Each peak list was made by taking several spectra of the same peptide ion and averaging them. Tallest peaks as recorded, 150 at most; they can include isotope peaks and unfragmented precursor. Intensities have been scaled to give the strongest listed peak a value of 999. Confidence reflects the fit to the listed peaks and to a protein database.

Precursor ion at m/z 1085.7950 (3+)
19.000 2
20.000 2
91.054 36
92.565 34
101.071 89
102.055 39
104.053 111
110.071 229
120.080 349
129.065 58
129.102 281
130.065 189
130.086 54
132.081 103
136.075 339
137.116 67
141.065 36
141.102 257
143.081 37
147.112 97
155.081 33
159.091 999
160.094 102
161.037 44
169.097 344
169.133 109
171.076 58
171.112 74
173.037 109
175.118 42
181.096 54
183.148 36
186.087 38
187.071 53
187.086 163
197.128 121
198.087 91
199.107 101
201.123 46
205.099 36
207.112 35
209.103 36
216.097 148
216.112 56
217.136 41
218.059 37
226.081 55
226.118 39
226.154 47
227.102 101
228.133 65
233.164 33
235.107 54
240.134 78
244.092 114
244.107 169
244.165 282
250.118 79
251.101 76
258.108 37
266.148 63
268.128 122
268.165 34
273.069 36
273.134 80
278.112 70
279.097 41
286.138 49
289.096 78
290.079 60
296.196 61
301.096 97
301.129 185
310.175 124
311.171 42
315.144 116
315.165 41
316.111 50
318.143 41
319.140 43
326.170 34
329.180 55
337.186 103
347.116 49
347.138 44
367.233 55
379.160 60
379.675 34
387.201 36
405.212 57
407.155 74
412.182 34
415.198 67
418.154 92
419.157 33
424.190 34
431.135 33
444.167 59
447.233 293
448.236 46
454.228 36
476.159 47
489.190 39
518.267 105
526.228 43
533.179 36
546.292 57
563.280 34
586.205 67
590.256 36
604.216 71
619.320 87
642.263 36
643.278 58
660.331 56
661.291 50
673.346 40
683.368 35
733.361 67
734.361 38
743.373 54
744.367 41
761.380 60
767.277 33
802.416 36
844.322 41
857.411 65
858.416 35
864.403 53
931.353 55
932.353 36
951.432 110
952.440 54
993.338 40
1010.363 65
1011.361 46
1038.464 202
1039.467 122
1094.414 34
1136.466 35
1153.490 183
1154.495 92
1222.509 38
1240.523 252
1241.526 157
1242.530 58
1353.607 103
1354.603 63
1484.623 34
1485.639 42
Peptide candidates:
  AGWCADYNEPTSFLN[Deamidated]TMLSN[Deamidated]SSMNTAHYK (prob. 85%)
  AGWCADYN[Deamidated]EPTSFLNTMLSN[Deamidated]SSMNTAHYK (prob. 10%)
These differ only in where the modification sits.
Chemical formula: C140H203N35O49S3
Organism: Escherichia coli
Peaks accounted for, assuming the first: 101.071 a2 | 102.055 imm(E) | 104.053 imm(M) | 110.071 imm(H) | 120.080 imm(F) | 129.065 b2 | 129.102 y1-H2O | 130.086 y1-NH3 | 136.075 imm(Y) | 147.112 y1 | 159.091 imm(W) | 160.094 imm(W) M+1 | 171.112 internal-PT-CO | 181.096 internal-PT-H2O | 187.071 internal-AD | 198.087 internal-NT-H2O | 199.107 internal-PT | 201.123 internal-LS | 207.112 internal-SF-CO | 209.103 internal-AH | 216.097 internal-NT | 216.112 internal-GW-CO | 226.081 internal-NE-H2O | 227.102 internal-EP | 235.107 internal-SF | 244.092 internal-NE | 244.107 internal-GW | 250.118 internal-YN-CO | 251.101 internal-DY-CO | 268.128 internal-PTS-H2O | 273.134 internal-HY-CO | 278.112 internal-YN | 279.097 internal-DY | 286.138 internal-PTS | 290.079 internal-CAD | 301.129 internal-HY | 310.175 y2 | 315.144 b3 | 347.116 internal-GWC | 347.138 internal-MNT | 407.155 internal-YNE | 418.154 b4 | 419.157 b4 M+1 | 424.190 y7-NH3^2 | 447.233 y3 | 448.236 y3 M+1 | 476.159 internal-WCAD | 489.190 b5 | 518.267 y4 | 546.292 internal-PTSFL | 586.205 b6-H2O | 604.216 b6 | 619.320 y5 | 733.361 y6 | 734.361 y6 M+1 | 767.277 b7 | 864.403 y7 | 951.432 y8 | 952.440 y8 M+1 | 993.338 b9-NH3 | 1010.363 b9 | 1011.361 b9 M+1 | 1038.464 y9 | 1039.467 y9 M+1 | 1136.466 y10-NH3 | 1153.490 y10 | 1154.495 y10 M+1 | 1222.509 y11-H2O | 1240.523 y11 | 1241.526 y11 M+1 | 1242.530 y11 M+2 | 1353.607 y12 | 1354.603 y12 M+1

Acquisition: Organism: Escherichia coli. The peptide ions were fragmented by HCD.